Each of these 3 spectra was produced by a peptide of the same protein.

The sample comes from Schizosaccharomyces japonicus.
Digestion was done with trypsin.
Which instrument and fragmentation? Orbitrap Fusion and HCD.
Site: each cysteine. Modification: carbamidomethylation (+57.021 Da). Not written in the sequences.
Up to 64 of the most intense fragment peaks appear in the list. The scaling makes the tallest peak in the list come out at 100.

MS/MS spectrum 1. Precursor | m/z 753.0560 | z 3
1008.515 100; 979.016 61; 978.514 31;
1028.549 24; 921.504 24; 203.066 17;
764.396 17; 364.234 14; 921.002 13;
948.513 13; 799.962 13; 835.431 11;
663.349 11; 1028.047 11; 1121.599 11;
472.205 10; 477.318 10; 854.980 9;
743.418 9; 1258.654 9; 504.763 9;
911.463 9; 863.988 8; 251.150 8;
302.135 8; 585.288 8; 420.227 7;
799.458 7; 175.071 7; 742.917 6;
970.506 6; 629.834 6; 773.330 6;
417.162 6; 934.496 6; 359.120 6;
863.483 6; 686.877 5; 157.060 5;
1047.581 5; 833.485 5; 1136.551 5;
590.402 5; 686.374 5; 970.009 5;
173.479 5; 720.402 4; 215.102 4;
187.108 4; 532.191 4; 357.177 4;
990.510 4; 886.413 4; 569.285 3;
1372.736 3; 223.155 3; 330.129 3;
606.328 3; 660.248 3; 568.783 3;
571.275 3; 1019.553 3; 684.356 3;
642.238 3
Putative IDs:
  SDVDDQLIIHIPFTGSVCLK (very high, 99%)
Annotated peaks:
1008.515,y9
979.016,y17^2 M+1
978.514,y17^2
1028.549,y18^2 M+1
921.504,y16^2 M+1
203.066,b2
764.396,y7
364.234,internal IIH
921.002,y16^2
799.962,y14^2 M+1
663.349,y6
1028.047,y18^2
1121.599,y10
472.205,internal DDQL
477.318,internal LIIH
854.980,y15-NH3^2
743.418,y13^2 M+1
1258.654,y11
504.763,y9^2
911.463,y8
863.988,y15^2 M+1
251.150,internal IH
302.135,b3
420.227,y3
799.458,y14^2
175.071,a2
742.917,y13^2
970.506,y17-NH3^2 M+1
629.834,y11^2
773.330,b7
417.162,b4
359.120,internal DDQ
863.483,y15^2
686.877,y12^2 M+1
1136.551,b10
686.374,y12^2
970.009,y17-NH3^2
215.102,internal DV
187.108,internal SV
532.191,b5
357.177,internal DQL
990.510,y9-H2O
886.413,b8
569.285,b10^2 M+1
223.155,internal IH-CO
330.129,internal DVD
606.328,y5
660.248,b6
568.783,b10^2
642.238,b6-H2O

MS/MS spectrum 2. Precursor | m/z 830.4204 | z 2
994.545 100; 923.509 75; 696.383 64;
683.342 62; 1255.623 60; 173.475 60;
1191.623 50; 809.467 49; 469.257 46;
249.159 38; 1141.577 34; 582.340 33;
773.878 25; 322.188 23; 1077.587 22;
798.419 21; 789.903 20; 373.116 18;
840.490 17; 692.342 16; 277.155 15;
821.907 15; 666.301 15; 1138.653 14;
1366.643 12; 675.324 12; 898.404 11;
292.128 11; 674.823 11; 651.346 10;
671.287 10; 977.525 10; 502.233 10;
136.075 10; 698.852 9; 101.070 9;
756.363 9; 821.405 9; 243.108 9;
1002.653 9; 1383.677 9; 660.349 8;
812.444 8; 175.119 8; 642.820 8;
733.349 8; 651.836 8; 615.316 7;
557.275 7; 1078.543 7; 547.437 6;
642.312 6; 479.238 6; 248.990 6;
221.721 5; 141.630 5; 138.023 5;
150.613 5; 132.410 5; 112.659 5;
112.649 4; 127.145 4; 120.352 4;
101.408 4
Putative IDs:
  LYQNM[Oxidation]ANLNLFFR (very high, 99%)
Annotated peaks:
994.545,y8
923.509,y7
696.383,y5
1255.623,y10
1191.623,y10-CH4SO
809.467,y6
469.257,y3
249.159,a2
1141.577,y9
582.340,y4
773.878,y12^2
322.188,y2
1077.587,y9-CH4SO
798.419,parent-CH4SO^2
692.342,y11^2
277.155,b2
821.907,parent-NH3^2
292.128,internal YQ
977.525,y8-NH3
502.233,b4-NH3
136.075,immonium Y
101.070,immonium Q
243.108,internal QN
1383.677,y11
660.349,y11-CH4SO^2
175.119,y1

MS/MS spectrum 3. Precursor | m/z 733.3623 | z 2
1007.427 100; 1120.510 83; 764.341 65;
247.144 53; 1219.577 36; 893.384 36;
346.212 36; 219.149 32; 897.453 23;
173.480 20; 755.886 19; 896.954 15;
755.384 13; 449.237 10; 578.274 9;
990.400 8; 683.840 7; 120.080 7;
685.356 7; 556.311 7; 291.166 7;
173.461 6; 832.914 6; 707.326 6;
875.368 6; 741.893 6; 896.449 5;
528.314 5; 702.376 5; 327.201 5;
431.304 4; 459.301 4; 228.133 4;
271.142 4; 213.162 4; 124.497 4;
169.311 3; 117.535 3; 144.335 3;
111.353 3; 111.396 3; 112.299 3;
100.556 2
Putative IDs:
  VFVLNEGEESAGSK (very high, 99%)
Annotated peaks:
1007.427,y10
1120.510,y11
764.341,y8
247.144,b2
1219.577,y12
893.384,y9
346.212,b3
219.149,a2
449.237,y5
578.274,y6
990.400,y10-NH3
120.080,immonium F
685.356,b6-NH3
556.311,b5-NH3
291.166,y3
707.326,y7
875.368,y9-H2O
702.376,b6
327.201,internal VLN
431.304,a4
459.301,b4
228.133,internal LN
213.162,internal VL

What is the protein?
Proteasome interacting protein (txc1, B6K5L4).

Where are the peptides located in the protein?
VFVLNEGEESAGSK (32-45), SDVDDQLIIHIPFTGSVCLK (62-81), LYQNMANLNLFFR (140-152).

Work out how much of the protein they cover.
23% (47 of 208 residues).